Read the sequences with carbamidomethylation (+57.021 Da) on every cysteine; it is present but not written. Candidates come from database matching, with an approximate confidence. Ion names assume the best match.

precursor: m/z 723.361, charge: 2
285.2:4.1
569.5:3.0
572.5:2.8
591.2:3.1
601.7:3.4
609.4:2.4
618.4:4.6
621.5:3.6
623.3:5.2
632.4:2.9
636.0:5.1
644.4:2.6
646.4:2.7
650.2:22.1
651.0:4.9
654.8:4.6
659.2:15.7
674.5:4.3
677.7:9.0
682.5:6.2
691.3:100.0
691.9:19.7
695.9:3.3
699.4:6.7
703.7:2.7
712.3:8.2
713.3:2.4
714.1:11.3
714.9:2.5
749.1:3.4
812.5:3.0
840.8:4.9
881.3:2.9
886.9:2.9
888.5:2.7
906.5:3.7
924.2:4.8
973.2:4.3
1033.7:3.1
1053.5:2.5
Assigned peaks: 285.2 b2+ +M[Oxidation]H, 1053.5 b8+, 650.2 b10++ or y10++, 714.1 prec-H2O++
Possible identities:
1. M[Oxidation]HQFHKVEM[Oxidation]VK, 99%
Mods: oxidation on M1 and oxidation on M9 | Monoisotopic mass: 1444.6955 Da | Matched intensity: 13% | Cleavages seen: 2 of 10 | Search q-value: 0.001 | Protein's organism: Trichococcus patagoniensis | Precursor neutral mass: 1444.707 Da

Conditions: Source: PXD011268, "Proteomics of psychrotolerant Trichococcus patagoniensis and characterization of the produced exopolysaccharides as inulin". The sample derives from Trichococcus patagoniensis. Sample details: strain: DSM 18806T; material: cells; treatment: growth at 30 °C; extract: French press lysate, in-gel tryptic digest; fraction: gel slice b. Enzyme used for proteolysis: trypsin. The spectra come from LTQ Orbitrap, and fragmentation was by CID. Fragment m/z values are accurate only to about 0.5.